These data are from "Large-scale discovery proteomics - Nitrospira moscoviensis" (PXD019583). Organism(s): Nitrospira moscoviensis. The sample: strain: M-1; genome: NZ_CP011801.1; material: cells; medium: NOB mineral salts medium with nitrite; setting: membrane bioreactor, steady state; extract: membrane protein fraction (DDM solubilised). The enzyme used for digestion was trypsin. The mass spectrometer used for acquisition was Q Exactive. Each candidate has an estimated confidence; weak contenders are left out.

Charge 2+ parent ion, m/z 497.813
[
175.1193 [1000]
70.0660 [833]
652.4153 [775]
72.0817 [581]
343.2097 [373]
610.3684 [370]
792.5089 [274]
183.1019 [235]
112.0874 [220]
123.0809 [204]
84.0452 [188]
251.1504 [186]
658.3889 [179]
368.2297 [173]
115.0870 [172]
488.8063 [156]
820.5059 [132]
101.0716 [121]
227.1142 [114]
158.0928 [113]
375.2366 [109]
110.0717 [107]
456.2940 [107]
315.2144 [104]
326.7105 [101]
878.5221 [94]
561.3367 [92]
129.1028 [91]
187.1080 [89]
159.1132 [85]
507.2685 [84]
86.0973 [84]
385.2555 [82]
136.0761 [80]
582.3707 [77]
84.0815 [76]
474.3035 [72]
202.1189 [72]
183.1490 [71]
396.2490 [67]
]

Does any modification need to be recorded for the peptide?
No modification to report.

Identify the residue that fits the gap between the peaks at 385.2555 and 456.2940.
Subtraction gives 71.0385, which matches the residue mass of alanine (A) (71.0371).

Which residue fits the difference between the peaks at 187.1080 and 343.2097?
The difference is 156.1017, which corresponds to arginine (R), residue mass 156.1011.

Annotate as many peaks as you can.
y1 = 175.1193; y3 = 385.2555; y4 = 456.2940; y6 = 652.4153; y6++ = 326.7105; b2 = 187.1080; b3 = 343.2097; b6 = 610.3684; b8 = 820.5059; y1-NH3 = 158.0928; y3-NH3 = 368.2297; y7-NH3++ = 396.2490; y8-NH3 = 878.5221; a2 = 159.1132; a3 = 315.2144; a6 = 582.3707; a8 = 792.5089; prec-H2O++ = 488.8063; immonium P = 70.0660; immonium V = 72.0817; immonium L/I = 86.0973; immonium R-NH3 = 112.0874

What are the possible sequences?
VSRPVAPIR, confident

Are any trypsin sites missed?
Count: 0.

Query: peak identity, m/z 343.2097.
The peak at m/z 343.2097 is the ion b3, which here means the first 3 residues (VSR), charge 1+.

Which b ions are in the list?
b2, b3, b6 and b8.